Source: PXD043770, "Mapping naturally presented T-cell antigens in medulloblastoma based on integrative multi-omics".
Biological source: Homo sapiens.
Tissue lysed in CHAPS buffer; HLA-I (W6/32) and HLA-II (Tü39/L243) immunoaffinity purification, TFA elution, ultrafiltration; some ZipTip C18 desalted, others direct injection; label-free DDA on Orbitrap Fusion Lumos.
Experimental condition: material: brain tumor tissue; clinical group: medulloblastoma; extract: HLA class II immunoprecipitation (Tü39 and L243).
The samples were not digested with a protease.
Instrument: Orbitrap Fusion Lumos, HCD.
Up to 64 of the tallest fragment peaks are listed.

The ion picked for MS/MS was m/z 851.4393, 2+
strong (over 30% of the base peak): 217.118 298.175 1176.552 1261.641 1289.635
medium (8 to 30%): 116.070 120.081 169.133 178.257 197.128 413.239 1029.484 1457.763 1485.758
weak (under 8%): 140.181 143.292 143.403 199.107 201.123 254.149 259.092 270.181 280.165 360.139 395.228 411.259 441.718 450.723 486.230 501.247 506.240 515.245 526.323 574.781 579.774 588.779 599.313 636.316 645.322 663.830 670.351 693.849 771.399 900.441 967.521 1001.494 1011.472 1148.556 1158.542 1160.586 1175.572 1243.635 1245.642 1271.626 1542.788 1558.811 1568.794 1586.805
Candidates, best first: {"ERAELATEEFLPVTP": "99%"}
Modifications: none; Chemical formula: C76H120N18O26; Theoretical neutral mass: 1700.8621 Da; Backbone bonds with an ion: 11 of 14; From protein: 26S proteasome non-ATPase regulatory subunit 2 (PSMD2, Q13200); Protein's organism: Homo sapiens; Precursor neutral mass: 1700.864 Da; Residues whose order the peaks leave open: E1-E4
Explained peaks:
116.070 → y1
120.081 → imm. F
169.133 → int PV-CO
197.128 → int PV
199.107 → y2-H2O
201.123 → int VT
217.118 → y2
259.092 → int EE
298.175 → y3-H2O
360.139 → int TEE
395.228 → y4-H2O
411.259 → int LPVT
413.239 → y4
441.718 → b8-H2O++
450.723 → b8++
486.230 → b4
506.240 → b9-H2O++
515.245 → b9++
526.323 → y5
579.774 → b10-H2O++
588.779 → b10++
599.313 → b5
636.316 → b11-H2O++
645.322 → b11++
670.351 → b6
693.849 → b12++
771.399 → b7
900.441 → b8
1001.494 → a9
1011.472 → b9-H2O
1029.484 → b9
1148.556 → a10
1158.542 → b10-H2O
1176.552 → b10
1261.641 → a11
1271.626 → b11-H2O
1289.635 → b11
1457.763 → a13
1485.758 → b13
1558.811 → a14
1568.794 → b14-H2O
1586.805 → b14